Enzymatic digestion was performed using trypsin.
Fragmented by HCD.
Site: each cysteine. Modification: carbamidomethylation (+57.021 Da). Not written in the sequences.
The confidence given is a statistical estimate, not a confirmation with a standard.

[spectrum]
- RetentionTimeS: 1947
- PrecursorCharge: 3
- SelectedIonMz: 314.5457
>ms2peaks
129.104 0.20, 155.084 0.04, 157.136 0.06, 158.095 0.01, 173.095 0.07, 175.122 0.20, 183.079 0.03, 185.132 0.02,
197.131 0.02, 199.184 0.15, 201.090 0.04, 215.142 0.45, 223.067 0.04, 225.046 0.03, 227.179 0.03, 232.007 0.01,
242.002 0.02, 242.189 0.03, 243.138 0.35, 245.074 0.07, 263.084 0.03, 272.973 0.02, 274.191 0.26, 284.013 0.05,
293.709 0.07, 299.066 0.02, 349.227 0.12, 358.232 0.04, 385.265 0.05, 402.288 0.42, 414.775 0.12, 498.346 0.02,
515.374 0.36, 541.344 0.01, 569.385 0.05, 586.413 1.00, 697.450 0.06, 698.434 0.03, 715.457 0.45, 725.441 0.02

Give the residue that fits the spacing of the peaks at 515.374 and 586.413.
The spacing of 71.039 matches alanine (A), whose residue mass is 71.037.

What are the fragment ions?
y1 +R = 175.122, y2 +V = 274.191, y3 +K = 402.288, y4 +L = 515.374, y5 +A = 586.413, y5(2+) = 293.709, y6 +E = 715.457, y6(2+) = 358.232, y7(2+) +L = 414.775, b2 +IL = 227.179, y1-17 = 158.095, y3-17 = 385.265, y4-17 = 498.346, y5-17 = 569.385, y6-18 = 697.450, y6-17 = 698.434, y6-18(2+) = 349.227, a2 = 199.184, internal-AL-28 = 157.136, internal-EA-28 = 173.095, internal-EA-18 = 183.079, internal-AL = 185.132, internal-EA = 201.090, internal-LE-28 = 215.142, internal-LK = 242.189, internal-LE = 243.138

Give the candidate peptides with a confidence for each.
{"ILEALKVR": "secure, 99%"}